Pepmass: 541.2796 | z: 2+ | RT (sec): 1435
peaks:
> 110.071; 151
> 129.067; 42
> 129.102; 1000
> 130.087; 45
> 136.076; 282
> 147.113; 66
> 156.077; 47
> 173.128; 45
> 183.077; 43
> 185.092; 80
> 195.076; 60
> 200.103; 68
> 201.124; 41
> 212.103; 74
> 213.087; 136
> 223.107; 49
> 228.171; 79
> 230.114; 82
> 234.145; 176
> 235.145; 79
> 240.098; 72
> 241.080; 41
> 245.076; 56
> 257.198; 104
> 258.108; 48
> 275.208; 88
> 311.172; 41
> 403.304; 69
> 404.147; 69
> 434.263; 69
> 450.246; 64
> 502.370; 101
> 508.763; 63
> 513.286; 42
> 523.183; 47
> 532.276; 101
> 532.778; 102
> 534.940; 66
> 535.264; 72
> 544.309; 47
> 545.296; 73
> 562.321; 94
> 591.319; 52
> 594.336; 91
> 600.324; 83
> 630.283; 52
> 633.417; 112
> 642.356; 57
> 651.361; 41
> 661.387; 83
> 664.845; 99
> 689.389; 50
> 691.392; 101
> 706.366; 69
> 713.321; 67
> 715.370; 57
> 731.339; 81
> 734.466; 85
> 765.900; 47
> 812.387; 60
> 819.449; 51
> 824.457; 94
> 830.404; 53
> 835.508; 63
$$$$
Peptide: QEYVQTVKS (confidence 99%)
Error: -0.5 ppm
Matched intensity: 28%
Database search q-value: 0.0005
Species: Homo sapiens
Observed mass: 1080.545 Da
Residues whose order the peaks leave open: Q1-E2, T6-V7, K8-S9
Fragment assignments: {"y2": 234.15, "y4": 434.26, "y5": 562.32, "y6": 661.39, "y7": 824.46, "b2": 258.11, "y5-H2O": 544.31, "y5-NH3": 545.30, "b2-H2O": 240.10, "b2-NH3": 241.08, "b3-NH3": 404.15, "b5-H2O": 630.28, "b6-H2O": 731.34, "b7-H2O": 830.40, "a2": 230.11, "precursor-H2O++": 532.28, "Imm-Y": 136.08, "precursor-H2O++ isotope": 532.78}

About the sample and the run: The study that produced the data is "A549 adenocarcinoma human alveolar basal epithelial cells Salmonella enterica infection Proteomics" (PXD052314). Species in the dataset: Escherichia coli and Homo sapiens. Sample details: strain: A549; material: cells. Proteolytic digestion was not part of the sample preparation. Instrument used: Orbitrap Exploris 480. Fragmentation used: HCD.